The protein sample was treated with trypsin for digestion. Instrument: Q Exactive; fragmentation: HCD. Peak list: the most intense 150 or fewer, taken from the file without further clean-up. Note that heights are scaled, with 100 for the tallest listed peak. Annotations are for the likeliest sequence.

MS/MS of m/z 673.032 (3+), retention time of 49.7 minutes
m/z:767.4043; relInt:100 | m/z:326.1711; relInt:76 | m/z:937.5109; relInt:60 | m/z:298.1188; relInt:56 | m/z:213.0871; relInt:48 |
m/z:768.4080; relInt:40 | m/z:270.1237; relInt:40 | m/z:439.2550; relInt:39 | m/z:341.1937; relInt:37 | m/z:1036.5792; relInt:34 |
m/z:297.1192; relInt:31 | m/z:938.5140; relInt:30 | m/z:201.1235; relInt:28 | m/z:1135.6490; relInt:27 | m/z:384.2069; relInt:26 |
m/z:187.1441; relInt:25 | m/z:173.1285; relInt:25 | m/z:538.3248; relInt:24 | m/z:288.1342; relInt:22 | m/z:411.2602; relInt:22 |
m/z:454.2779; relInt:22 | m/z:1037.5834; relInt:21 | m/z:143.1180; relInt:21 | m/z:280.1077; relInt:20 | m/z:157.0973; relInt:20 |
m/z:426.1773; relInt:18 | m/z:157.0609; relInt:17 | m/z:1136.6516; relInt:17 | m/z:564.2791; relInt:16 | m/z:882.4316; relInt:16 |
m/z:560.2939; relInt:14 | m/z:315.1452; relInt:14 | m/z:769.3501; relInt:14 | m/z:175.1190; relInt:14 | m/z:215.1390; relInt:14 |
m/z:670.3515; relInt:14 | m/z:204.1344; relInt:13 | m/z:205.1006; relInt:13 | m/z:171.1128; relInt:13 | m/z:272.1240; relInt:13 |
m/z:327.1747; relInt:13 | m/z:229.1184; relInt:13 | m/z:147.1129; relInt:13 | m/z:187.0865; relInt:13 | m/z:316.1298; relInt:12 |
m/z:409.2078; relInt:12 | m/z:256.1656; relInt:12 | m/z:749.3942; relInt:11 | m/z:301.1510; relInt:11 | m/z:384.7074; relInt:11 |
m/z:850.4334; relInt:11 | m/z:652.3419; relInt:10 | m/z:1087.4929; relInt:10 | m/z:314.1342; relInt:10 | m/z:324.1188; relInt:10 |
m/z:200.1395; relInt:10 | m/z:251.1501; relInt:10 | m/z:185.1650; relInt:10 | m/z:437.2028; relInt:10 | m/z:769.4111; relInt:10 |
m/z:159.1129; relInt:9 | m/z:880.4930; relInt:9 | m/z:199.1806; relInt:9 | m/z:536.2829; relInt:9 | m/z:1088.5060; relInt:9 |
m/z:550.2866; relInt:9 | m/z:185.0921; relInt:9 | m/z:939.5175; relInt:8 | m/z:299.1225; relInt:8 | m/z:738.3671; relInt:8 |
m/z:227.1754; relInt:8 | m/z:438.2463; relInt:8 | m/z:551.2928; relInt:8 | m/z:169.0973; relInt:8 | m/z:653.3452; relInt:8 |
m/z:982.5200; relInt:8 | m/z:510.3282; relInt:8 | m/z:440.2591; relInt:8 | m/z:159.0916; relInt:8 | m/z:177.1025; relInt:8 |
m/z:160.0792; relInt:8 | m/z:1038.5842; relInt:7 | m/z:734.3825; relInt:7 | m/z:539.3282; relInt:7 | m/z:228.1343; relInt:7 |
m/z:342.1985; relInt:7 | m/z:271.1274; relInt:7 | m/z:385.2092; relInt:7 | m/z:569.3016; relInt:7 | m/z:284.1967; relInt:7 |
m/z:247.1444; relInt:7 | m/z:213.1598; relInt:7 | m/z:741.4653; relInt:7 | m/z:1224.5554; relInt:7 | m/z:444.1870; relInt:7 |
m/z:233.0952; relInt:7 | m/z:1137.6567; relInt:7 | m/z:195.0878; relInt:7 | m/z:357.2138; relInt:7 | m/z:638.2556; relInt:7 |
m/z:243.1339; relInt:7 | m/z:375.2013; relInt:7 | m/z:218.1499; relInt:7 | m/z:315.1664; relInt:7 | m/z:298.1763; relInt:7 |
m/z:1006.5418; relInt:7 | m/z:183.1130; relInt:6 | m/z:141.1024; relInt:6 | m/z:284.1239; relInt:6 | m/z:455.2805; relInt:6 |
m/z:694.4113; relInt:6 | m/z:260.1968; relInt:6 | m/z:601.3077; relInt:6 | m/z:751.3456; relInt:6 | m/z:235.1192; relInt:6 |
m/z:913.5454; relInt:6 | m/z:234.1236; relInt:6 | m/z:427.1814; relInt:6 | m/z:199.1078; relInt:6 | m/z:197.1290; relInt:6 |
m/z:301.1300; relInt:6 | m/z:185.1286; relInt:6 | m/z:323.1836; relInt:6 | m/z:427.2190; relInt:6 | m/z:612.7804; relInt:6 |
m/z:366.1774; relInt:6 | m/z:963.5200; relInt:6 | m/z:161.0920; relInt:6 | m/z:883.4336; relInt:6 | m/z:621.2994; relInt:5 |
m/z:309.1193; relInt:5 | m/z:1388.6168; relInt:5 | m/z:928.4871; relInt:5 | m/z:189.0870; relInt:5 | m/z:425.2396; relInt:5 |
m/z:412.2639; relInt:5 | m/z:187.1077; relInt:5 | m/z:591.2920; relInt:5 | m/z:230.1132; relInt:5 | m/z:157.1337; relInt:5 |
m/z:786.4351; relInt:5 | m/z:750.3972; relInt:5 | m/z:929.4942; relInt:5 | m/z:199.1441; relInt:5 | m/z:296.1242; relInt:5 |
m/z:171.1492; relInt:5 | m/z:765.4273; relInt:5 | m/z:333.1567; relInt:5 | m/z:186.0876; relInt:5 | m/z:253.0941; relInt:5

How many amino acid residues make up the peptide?
It has 18 residues.

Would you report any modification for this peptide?
No modification to report.

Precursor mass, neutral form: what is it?
2016.074 Da, obtained as 3 × (m/z − 1.00728).

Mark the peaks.
147.1129 = y(1) +K | 204.1344 = y(2) +G | 341.1937 = y(3) +H | 454.2779 = y(4) +L | 569.3016 = y(5) +D | 670.3515 = y(6) +T | 767.4043 = y(7) +P | 384.2069 = y(7) 2+ | 880.4930 = y(8) +L | 937.5109 = y(9) +G | 1036.5792 = y(10) +V | 1135.6490 = y(11) +V | 316.1298 = b(2) +EW | 444.1870 = b(3) +Q | 769.3501 = b(6) +PDL | 882.4316 = b(7) +I | 187.1077 = y(2)-NH3 | 323.1836 = y(3)-H2O | 652.3419 = y(6)-H2O | 749.3942 = y(7)-H2O | 375.2013 = y(7)-H2O 2+ | 298.1188 = b(2)-H2O | 426.1773 = b(3)-H2O | 638.2556 = b(5)-H2O | 751.3456 = b(6)-H2O | 288.1342 = a(2) | 256.1656 = int. VVG | 296.1242 = int. PTD-H2O | 314.1342 = int. PTD | 326.1711 = int. PDL | 366.1774 = int. DLH | 427.2190 = int. LPTD | 439.2550 = int. PDLI | 538.3248 = int. PDLIV | 564.2791 = int. PTDLH | 621.2994 = int. PTDLHG | 159.0916 = imm W | 299.1225 = b(2)-H2O iso1 | 327.1747 = int. PDL iso1 | 342.1985 = y(3) iso1 | 384.7074 = y(7) 2+ iso1 | 385.2092 = y(7) 2+ iso2 | 427.1814 = b(3)-H2O iso1 | 440.2591 = int. PDLI iso1 | 455.2805 = y(4) iso1 | 539.3282 = int. PDLIV iso1 | 653.3452 = y(6)-H2O iso1 | 750.3972 = y(7)-H2O iso1 | 768.4080 = y(7) iso1 | 769.4111 = y(7) iso2 | 883.4336 = b(7) iso1 | 938.5140 = y(9) iso1 | 939.5175 = y(9) iso2 | 1037.5834 = y(10) iso1 | 1038.5842 = y(10) iso2 | 1136.6516 = y(11) iso1 | 1137.6567 = y(11) iso2

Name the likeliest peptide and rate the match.
* EWQPDLIVVGLPTDLHGK [99%]

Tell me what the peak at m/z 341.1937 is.
m/z 341.1937 is y(3): the last 3 residues (HGK), charge 1+.

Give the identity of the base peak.
The peak at m/z 767.4043 belongs to y(7), i.e. the last 7 residues (PTDLHGK), charge 1+.

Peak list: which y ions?
y1, y2, y3, y4, y5, y6, y7, y8, y9, y10 and y11.

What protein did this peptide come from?
Putative pre-16S rRNA nuclease (VSAL_I0546, B6EMV2), residues 52 to 69.